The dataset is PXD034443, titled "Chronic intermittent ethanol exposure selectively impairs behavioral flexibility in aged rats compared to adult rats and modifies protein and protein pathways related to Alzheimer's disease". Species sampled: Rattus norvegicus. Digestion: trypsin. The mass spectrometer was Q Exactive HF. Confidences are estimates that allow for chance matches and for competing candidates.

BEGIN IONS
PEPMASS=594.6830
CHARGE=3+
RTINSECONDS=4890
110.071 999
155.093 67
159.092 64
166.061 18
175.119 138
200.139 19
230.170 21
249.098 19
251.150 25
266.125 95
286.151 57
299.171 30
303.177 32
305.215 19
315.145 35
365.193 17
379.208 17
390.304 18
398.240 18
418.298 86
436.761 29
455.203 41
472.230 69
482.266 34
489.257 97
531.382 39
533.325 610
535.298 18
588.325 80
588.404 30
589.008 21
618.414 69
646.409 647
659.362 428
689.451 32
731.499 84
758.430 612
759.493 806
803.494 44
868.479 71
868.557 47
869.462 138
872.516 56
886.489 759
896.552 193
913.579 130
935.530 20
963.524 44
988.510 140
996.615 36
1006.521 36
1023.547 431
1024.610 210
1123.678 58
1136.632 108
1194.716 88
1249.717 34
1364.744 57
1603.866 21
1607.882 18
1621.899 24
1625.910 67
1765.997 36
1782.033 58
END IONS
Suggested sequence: [TMTpro]-LDILHQVAVWQR, probability 99%
Molecular formula: C76[13C]7H133N21[15N]2O20
Calculated mass: 1781.0273 Da
Bonds covered: 11 of 11
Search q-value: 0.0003
Precursor neutral mass: 1781.027 Da
Residues the ladder does not order: none
Annotated peaks: 110.071: imm. H | 159.092: imm. W | 175.119: y1 | 251.150: int(LH) | 266.125: int(HQ) | 286.151: y2-NH3 | 299.171: int(QVA) | 303.177: y2 | 305.215: intact tag | 315.145: int(WQ) | 365.193: int(HQV) | 379.208: int(LHQ) | 390.304: a1 | 398.240: int(QVAV) | 418.298: b1 | 472.230: y3-NH3 | 489.257: y3 | 533.325: b2 | 588.325: y4 | 589.008: precursor-NH3(3+) | 618.414: a3 | 646.409: b3 | 659.362: y5 | 731.499: a4 | 758.430: y6 | 759.493: b4 | 868.557: a5 | 869.462: y7-NH3 | 886.489: y7 | 896.552: b5 | 996.615: a6 | 1006.521: y8-NH3 | 1023.547: y8 | 1024.610: b6 | 1123.678: b7 | 1136.632: y9 | 1194.716: b8 | 1249.717: y10 | 1364.744: y11 | 1782.033: precursor